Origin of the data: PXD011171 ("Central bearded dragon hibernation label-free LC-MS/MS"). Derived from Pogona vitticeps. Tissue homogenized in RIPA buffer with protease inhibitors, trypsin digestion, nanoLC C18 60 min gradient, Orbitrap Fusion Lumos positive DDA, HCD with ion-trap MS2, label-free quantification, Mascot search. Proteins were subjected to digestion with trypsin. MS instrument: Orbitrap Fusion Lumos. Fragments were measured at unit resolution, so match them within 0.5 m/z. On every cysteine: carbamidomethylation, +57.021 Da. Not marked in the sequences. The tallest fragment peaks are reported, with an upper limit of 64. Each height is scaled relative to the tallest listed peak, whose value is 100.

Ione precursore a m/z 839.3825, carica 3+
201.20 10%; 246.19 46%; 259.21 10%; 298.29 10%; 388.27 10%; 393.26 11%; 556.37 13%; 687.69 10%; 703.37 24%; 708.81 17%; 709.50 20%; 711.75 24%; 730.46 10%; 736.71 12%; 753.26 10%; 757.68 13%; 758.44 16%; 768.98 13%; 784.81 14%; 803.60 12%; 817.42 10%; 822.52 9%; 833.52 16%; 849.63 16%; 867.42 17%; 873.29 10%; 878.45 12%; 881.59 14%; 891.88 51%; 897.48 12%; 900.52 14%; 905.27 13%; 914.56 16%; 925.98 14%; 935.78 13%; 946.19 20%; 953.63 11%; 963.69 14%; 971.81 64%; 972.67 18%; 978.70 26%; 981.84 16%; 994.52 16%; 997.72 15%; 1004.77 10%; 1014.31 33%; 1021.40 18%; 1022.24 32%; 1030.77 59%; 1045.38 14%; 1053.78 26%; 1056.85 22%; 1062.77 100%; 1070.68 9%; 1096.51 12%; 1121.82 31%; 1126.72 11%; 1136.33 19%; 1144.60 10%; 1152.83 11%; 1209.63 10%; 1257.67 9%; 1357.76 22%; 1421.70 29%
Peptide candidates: {"MNFPAEEEFPDLTKHNNHM[+15.9949]AK": 0.99}
Formula: C109H162N30O35S2; Calculated mass: 2515.1260 Da; Error: -0.1 ppm; Bond coverage: 10 of 20; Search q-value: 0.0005; Species: Pogona vitticeps; Measured neutral mass: 2515.126 Da
Fragment assignments: 730.46 (y6) | 867.42 (y7) | 1096.51 (y9) | 1209.63 (y10) | 1421.70 (y12) | 711.75 (y12++) | 849.63 (y14++) | 978.70 (y16++) | 1014.31 (y17++) | 1062.77 (y18++) | 708.81 (y18+++) | 1136.33 (y19++) | 246.19 (b2) | 393.26 (b3) | 201.20 (y2-NH3) | 784.81 (y13++ or b20-H2O+++) | 833.52 (precursor-H2O+++)